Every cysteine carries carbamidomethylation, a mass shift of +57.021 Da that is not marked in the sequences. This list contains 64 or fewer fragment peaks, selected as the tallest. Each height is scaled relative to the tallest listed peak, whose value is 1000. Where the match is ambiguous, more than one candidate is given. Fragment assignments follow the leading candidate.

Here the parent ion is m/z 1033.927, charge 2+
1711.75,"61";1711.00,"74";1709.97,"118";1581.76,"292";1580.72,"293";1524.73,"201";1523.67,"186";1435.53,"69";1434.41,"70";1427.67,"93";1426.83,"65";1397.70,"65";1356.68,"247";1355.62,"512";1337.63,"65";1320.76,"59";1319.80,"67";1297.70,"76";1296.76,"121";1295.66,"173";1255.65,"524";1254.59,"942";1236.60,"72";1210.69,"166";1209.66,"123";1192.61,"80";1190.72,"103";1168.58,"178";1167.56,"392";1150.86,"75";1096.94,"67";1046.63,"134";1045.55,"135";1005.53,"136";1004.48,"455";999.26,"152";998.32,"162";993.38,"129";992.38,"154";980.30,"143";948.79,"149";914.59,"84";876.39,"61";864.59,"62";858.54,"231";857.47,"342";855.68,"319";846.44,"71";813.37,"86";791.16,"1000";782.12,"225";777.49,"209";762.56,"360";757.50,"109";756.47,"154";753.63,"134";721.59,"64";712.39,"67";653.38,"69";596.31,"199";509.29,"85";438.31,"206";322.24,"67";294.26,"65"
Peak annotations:
y3 438.31
y4 509.29
y5 596.31
b6 712.39
y13-H2O^2+ 753.63
y6 756.47
y13^2+ 762.56
y14-H2O^2+ 782.12
y14^2+ 791.16
b7 813.37
y15-H2O^2+ 846.44
y15^2+ 855.68
y7 857.47
y7 iso1 858.54
y16^2+ 948.79
y8 1004.48
y8 iso1 1005.53
b9-H2O 1045.55
y9 1167.56
y9 iso1 1168.58
b10-H2O 1192.61
y10-H2O 1236.60
y10 1254.59
y10 iso1 1255.65
y11-H2O 1337.63
y11 1355.62
y11 iso1 1356.68
y12 1426.83
y13 1523.67
y13 iso1 1524.73
y14 1580.72
y14 iso1 1581.76
y15 1709.97
y15 iso1 1711.00
Interpretation: [+42.0106]-EWEGPATSYM[+15.9949]TCSAYQK
Match probability: 65%
Not ruled out: none found

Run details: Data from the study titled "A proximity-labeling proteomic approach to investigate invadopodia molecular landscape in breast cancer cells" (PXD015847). The sample was prepared from Homo sapiens. BioID proximity biotinylation was used to map the in-cell neighbours of the invadopodia protein Tks5 in MDA-MB-231 breast cancer cells seeded on gelatin. Biotinylated proteins captured from cells expressing full-length Tks5-BirA*, PX-domain-deleted Tks5-BirA* (short form, not localized to invadopodia) or BirA* alone were compared by label-free quantification, with biological duplicates each injected three times. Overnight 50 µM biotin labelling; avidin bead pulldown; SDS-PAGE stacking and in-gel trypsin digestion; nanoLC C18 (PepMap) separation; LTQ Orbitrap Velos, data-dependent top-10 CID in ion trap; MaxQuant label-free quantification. Peptides were produced with trypsin as the protease. Mass spectrometer: LTQ Orbitrap Velos. Fragment masses are of low resolution, good to about 0.5 m/z.